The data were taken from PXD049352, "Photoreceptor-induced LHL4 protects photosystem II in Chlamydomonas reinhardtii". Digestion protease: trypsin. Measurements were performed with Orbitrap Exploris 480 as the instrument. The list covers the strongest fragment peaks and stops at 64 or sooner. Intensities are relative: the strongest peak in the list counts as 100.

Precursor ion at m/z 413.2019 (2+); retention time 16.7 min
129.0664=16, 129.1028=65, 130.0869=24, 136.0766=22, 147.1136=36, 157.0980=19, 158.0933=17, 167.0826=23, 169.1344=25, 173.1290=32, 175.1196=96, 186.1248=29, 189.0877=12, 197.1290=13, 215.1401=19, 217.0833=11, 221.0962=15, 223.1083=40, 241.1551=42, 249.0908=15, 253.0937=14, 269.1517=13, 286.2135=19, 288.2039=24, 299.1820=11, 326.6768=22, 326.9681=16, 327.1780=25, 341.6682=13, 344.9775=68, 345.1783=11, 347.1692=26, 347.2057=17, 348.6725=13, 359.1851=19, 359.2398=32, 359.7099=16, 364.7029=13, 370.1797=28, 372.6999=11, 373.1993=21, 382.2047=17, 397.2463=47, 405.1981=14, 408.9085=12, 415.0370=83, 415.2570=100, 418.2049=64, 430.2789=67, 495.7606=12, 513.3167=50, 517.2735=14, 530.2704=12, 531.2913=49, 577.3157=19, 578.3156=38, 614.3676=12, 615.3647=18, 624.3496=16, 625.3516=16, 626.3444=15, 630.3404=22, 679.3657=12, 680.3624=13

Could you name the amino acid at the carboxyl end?
R (arginine).

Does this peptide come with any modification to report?
Yes, it bears oxidation on M1 and oxidation on M3.

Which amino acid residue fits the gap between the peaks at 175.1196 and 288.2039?
For a gap of 113.0843, the match is leucine or isoleucine (L/I), with residue mass 113.0841.

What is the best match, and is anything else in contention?
M[Oxidation]TM[Oxidation]AALR (confidence 0.99)

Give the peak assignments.
175.1196  y1
430.2789  y4
513.3167  y5-CH4SO
359.2398  y3
288.2039  y2
577.3157  y5
158.0933  y1-NH3
249.0908  b2
221.0962  a2
614.3676  y6-CH4SO

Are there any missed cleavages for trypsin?
None were missed.

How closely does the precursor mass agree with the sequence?
Theory gives m/z 413.2015; the error is then +1.0 ppm.

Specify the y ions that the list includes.
y1, y2, y3, y4 and y5.